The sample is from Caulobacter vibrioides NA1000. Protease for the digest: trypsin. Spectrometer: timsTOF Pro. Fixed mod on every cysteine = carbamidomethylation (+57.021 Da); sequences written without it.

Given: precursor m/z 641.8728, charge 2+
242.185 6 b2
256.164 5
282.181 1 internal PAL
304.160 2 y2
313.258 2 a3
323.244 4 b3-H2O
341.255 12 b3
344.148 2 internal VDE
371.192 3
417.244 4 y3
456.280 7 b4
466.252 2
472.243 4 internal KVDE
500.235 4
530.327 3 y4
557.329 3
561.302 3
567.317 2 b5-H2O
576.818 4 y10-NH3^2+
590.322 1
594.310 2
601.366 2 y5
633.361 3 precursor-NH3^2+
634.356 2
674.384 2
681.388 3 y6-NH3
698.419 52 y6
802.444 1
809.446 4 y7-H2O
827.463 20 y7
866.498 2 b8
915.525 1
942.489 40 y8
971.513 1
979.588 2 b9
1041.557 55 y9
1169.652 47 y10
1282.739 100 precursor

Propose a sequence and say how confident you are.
{"LKVDEPALIER": "99%"}

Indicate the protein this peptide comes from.
Adenylate kinase (adk, B8H4F5), residues 113 to 123.